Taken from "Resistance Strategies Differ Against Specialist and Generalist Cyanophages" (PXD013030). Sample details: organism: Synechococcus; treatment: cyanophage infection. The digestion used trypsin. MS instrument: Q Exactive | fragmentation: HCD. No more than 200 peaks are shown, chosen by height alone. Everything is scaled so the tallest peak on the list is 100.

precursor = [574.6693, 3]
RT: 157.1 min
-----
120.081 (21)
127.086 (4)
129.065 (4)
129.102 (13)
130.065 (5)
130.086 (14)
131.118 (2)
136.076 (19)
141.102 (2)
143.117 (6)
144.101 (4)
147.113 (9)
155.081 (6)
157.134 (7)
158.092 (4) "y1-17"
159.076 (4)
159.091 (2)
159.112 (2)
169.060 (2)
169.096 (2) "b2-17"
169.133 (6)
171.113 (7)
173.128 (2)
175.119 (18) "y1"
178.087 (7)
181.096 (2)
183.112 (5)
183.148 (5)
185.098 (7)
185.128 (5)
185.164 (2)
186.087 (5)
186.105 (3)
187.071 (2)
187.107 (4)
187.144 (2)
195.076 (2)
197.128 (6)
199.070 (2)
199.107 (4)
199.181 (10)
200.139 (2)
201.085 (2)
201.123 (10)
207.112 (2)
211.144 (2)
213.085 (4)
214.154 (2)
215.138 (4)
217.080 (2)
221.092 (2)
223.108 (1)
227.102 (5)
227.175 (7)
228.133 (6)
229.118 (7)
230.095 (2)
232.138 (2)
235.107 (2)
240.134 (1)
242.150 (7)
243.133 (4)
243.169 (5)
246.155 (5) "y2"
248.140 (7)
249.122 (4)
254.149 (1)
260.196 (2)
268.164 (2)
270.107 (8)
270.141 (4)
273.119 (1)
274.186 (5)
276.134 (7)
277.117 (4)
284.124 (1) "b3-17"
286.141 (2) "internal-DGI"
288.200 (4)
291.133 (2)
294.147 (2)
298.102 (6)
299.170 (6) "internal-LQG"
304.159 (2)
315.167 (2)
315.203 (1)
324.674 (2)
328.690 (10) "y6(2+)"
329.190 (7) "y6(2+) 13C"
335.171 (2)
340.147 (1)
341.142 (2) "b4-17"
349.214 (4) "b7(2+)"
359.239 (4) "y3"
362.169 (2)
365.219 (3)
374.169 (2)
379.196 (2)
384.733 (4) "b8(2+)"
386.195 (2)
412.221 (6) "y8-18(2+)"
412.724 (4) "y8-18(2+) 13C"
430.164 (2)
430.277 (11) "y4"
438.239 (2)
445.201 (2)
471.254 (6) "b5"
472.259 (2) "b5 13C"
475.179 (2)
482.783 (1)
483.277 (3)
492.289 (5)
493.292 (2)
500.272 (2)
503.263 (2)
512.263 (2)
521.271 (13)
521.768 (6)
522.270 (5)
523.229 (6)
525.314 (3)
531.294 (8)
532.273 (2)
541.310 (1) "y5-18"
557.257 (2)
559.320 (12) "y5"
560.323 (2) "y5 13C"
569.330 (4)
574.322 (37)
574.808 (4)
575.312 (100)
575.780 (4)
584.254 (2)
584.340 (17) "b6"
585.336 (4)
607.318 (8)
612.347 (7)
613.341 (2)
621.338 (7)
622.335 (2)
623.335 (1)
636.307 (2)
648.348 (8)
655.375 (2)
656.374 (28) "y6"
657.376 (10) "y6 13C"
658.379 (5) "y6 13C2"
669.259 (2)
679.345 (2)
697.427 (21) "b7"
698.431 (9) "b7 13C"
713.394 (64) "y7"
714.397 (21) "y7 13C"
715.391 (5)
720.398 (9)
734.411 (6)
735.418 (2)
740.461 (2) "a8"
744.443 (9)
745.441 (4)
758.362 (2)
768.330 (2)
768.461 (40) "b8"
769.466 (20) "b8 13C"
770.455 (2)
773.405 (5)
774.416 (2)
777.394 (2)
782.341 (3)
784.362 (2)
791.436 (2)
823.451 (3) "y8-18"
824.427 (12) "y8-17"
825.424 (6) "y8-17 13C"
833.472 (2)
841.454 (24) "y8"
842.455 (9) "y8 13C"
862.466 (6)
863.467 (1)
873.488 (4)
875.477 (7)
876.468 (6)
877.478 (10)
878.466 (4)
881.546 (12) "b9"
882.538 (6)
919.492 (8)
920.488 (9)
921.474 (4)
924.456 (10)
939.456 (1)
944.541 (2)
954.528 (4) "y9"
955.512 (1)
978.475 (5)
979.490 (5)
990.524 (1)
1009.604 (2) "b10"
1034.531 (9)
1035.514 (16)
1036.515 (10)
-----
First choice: KGDGILLALQGPEALAR, 0.99
PTMs: none | Calculated mass: 1720.9836 Da | Explained intensity: 34% | Bonds covered: 12 of 16 | Observed mass: 1720.986 Da | Cleavage: one end was not made by the enzyme | Order taken from the database: K1-I5